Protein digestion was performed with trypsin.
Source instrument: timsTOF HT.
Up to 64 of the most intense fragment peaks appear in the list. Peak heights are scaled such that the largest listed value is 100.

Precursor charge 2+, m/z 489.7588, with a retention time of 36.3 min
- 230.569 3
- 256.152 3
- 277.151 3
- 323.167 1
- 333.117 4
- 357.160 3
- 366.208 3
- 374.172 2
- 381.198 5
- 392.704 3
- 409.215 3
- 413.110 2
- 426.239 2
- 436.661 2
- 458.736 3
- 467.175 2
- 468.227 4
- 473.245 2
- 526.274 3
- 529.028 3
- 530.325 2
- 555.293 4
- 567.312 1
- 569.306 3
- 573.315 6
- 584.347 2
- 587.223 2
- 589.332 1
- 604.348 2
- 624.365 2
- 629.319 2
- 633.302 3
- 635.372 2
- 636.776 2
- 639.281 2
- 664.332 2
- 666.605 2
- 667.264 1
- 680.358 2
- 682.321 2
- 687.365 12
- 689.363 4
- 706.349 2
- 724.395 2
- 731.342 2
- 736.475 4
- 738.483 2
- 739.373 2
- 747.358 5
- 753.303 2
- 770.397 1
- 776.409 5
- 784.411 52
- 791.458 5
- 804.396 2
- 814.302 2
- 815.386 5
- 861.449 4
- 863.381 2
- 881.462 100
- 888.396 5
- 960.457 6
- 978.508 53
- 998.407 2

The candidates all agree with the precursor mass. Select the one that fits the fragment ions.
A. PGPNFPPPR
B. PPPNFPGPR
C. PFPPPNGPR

(B)
How many b and y ions does each candidate match? 2 for A, 7 for B and 2 for C.

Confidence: near certain, 99%
Annotation: 392.704 is y7++; 409.215 is y4-NH3+; 426.239 is y4+; 573.315 is y5+; 633.302 is b6-NH3+; 687.365 is y6+; 776.409 is a8+; 784.411 is y7+; 804.396 is b8+; 881.462 is y8+; 978.508 is precursor+